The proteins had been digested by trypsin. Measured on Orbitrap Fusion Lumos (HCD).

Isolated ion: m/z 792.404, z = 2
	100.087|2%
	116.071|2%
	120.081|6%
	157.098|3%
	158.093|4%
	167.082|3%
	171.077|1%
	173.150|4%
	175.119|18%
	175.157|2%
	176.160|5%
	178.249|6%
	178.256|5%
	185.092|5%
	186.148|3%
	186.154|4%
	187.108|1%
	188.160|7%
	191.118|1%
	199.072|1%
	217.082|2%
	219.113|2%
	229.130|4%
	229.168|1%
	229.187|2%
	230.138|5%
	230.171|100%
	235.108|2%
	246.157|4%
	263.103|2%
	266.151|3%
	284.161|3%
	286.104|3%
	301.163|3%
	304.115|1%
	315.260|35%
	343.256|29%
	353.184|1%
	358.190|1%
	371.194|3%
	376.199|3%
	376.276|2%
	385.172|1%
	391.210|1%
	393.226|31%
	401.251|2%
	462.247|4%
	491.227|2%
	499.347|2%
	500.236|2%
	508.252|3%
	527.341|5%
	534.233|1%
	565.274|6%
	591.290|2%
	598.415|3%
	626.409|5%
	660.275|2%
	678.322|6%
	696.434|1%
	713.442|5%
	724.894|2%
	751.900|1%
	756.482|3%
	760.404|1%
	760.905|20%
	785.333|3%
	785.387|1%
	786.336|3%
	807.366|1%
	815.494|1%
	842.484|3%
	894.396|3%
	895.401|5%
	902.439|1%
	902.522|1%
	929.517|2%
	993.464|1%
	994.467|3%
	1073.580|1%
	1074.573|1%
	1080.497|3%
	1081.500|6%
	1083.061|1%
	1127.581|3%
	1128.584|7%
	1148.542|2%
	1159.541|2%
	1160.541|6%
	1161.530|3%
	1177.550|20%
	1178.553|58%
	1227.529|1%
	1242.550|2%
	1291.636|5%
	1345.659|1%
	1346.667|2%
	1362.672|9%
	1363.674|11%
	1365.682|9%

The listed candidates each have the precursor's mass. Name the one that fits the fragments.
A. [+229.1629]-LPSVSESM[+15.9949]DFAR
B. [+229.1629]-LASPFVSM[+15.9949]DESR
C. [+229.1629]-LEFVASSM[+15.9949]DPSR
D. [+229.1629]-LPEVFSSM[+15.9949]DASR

A ([+229.1629]-LPSVSESM[+15.9949]DFAR). Matched b and y ion counts: 10 for A, 2 for B, 2 for C and 4 for D.

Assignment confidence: firm
What each peak is:
m/z 120.081: F immonium
m/z 158.093: y1-17
m/z 175.119: y1
m/z 229.130: y2-17
m/z 230.171: tag ion
m/z 246.157: y2
m/z 266.151: internal-PSV-18
m/z 284.161: internal-PSV
m/z 286.104: internal-SES-18
m/z 304.115: internal-SES
m/z 315.260: a1
m/z 343.256: b1
m/z 371.194: internal-PSVS
m/z 376.199: y3-17
m/z 393.226: y3
m/z 491.227: y4-17
m/z 499.347: a3
m/z 500.236: internal-PSVSE
m/z 508.252: y4
m/z 527.341: b3
m/z 591.290: y5-64
m/z 598.415: a4
m/z 626.409: b4
m/z 678.322: y6-64
m/z 713.442: b5
m/z 760.404: p-64^2
m/z 807.366: y7-64
m/z 842.484: b6
m/z 894.396: y8-64
m/z 929.517: b7
m/z 993.464: y9-64
m/z 1080.497: y10-64
m/z 1127.581: b9-64
m/z 1177.550: y11-64